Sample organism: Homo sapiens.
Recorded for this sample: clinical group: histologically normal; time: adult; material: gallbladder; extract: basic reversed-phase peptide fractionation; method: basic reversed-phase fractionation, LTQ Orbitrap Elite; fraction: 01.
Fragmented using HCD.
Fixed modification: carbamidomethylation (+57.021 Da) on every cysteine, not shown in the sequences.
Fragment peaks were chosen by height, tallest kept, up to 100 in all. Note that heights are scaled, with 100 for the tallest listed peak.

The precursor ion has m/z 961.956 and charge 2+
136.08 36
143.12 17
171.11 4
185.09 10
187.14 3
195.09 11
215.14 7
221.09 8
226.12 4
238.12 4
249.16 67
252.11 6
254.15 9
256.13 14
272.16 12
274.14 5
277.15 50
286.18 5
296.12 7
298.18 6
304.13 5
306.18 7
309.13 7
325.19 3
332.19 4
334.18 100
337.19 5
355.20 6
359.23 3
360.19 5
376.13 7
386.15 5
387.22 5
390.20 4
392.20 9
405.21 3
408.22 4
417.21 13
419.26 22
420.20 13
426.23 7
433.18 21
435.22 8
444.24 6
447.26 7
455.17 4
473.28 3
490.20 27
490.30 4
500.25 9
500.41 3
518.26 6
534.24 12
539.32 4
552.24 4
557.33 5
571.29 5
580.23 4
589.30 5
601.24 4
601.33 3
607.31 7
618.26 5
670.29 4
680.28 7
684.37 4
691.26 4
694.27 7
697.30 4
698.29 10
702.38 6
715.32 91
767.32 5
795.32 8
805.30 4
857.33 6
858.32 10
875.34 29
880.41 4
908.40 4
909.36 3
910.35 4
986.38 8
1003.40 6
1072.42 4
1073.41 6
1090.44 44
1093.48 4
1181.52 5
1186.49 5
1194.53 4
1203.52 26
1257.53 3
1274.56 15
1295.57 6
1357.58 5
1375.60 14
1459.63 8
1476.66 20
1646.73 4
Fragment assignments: 296.12 -> y2 +NY, 433.18 -> y3 +H, 490.20 -> y4 +G, 618.26 -> y5 +Q, 715.32 -> y6 +P, 875.34 -> y7 +C, 1003.40 -> y8 +Q, 1090.44 -> y9 +S, 1203.52 -> y10 +L, 1274.56 -> y11 +A, 1375.60 -> y12 +T, 1476.66 -> y13 +T, 277.15 -> b2 +LY, 334.18 -> b3 +G, 447.26 -> b4 +I, 601.24 -> y5-NH3, 698.29 -> y6-NH3, 858.32 -> y7-NH3, 986.38 -> y8-NH3, 1072.42 -> y9-H2O, 1073.41 -> y9-NH3, 1186.49 -> y10-NH3, 1257.53 -> y11-NH3, 1459.63 -> y13-NH3, 702.38 -> b7-H2O, 249.16 -> a2, 306.18 -> a3, 419.26 -> a4, 143.12 -> internal-GI-CO, 171.11 -> internal-GI, 187.14 -> internal-IT-CO, 195.09 -> internal-GH, 215.14 -> internal-IT, 221.09 -> internal-YG, 226.12 -> internal-PQ, 252.11 -> internal-HN, 254.15 -> internal-GIT-H2O, 256.13 -> internal-TTA-H2O, 272.16 -> internal-GIT, 274.14 -> internal-TTA, 286.18 -> internal-TAL, 309.13 -> internal-GHN, 376.13 -> internal-SQC, 386.15 -> internal-QCP, 387.22 -> internal-ITTA, 420.20 -> internal-PQGH, 435.22 -> internal-YGIT, 534.24 -> internal-PQGHN, 136.08 -> Imm-Y
Sequence: LYGITTALSQCPQGHNY, very strong
Theoretical neutral mass: 1921.8992 Da; Bond coverage: 14 of 16; Protein's organism: Homo sapiens; Measured neutral mass: 1921.897 Da